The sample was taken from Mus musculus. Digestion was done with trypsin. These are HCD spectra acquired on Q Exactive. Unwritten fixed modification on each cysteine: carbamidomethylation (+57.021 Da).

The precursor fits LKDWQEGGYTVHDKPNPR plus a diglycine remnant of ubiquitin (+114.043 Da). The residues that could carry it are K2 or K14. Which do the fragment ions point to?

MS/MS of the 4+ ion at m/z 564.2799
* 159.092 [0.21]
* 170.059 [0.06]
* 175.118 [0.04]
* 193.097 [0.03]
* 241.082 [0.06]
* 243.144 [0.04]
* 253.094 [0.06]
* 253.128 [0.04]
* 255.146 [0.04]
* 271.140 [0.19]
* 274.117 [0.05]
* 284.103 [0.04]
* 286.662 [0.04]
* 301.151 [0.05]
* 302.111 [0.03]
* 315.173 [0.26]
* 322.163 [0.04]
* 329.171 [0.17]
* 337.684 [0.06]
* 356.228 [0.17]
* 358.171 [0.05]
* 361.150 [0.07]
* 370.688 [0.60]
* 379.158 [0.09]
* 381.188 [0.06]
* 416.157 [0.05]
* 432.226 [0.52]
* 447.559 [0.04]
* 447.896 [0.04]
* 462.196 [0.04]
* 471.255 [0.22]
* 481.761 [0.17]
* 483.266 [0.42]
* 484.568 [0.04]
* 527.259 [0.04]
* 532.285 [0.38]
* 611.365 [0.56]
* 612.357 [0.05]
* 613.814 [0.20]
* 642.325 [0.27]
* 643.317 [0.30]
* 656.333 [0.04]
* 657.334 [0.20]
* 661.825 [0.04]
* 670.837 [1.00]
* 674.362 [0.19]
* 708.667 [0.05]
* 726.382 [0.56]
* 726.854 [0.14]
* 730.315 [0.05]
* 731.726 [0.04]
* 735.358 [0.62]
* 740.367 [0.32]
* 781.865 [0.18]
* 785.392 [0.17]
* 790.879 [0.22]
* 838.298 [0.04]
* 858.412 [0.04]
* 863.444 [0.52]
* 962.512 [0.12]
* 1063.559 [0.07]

K2 accounts for y(5) at 611.365, y(6) at 726.382 and y(13)++ at 735.358, which K14 cannot do. The residue carrying it is K2: LK[GG]DWQEGGYTVHDKPNPR.

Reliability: 99%
Explained peaks:
| m/z | ion |
|---|---|
| 159.092 | imm. W |
| 175.118 | y(1) |
| 253.094 | internal-HD |
| 255.146 | y(2)-NH3 |
| 274.117 | internal-DW-CO |
| 302.111 | internal-DW |
| 329.171 | b(4)++ |
| 356.228 | b(2) |
| 358.171 | internal-K[GG]D |
| 379.158 | internal-GGYT |
| 381.188 | internal-HDK |
| 432.226 | y(7)++ |
| 447.559 | y(12)+++ |
| 447.896 | y(12)+++ 13C |
| 471.255 | b(3) |
| 481.761 | y(8)++ |
| 483.266 | y(4) |
| 532.285 | y(9)++ |
| 611.365 | y(5) |
| 613.814 | y(10)++ |
| 642.325 | y(11)++ |
| 657.334 | b(4) |
| 661.825 | y(12)-H2O++ |
| 670.837 | y(12)++ |
| 726.382 | y(6) |
| 735.358 | y(13)++ |
| 785.392 | b(5) |
| 790.879 | y(14)-NH3++ |
| 863.444 | y(7) |
| 962.512 | y(8) |
| 1063.559 | y(9) |